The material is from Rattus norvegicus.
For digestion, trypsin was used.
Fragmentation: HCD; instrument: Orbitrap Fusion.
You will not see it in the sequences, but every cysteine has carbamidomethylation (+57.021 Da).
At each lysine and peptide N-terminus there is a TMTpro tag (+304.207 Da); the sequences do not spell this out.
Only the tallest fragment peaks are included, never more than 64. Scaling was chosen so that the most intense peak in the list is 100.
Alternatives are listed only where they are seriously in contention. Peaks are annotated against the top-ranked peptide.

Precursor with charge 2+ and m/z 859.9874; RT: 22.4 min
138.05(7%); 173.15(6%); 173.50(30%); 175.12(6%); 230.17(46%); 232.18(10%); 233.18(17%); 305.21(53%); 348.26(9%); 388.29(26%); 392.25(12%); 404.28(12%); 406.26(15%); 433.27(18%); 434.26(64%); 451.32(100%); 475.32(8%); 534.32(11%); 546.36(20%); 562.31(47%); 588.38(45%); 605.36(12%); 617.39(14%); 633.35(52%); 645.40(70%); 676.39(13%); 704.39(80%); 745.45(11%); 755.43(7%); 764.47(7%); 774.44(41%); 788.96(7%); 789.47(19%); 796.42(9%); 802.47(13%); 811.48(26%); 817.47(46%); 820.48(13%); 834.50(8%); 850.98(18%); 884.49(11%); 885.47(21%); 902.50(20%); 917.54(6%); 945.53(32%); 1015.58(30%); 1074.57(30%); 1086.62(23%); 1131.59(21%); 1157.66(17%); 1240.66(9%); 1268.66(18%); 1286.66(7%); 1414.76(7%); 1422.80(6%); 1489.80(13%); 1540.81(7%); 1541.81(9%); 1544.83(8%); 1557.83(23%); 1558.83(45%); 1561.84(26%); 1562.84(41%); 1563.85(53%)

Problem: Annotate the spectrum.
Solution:
451.32  y1+ +K
588.38  y2+ +H
645.40  y3+ +G
774.44  y4+ +E
902.50  y5+ +Q
1015.58  y6+ +L
1086.62  y7+ +A
1157.66  y8+ +A
434.26  b1+ +E
562.31  b2+ +Q
633.35  b3+ +A
704.39  b4+ +A
817.47  b5+ +L
945.53  b6+ +Q
1074.57  b7+ +E
1131.59  b8+ +G
1268.66  b9+ +H
884.49  y5-H2O+
885.47  y5-NH3+
406.26  a1+
534.32  a2+
605.36  a3+
676.39  a4+
917.54  a6+
1240.66  a9+
850.98  prec-H2O++
305.21  cleaved tag

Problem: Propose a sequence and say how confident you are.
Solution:
1. EQAALQEGHK (confidence 99%)

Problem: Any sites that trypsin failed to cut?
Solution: No, none.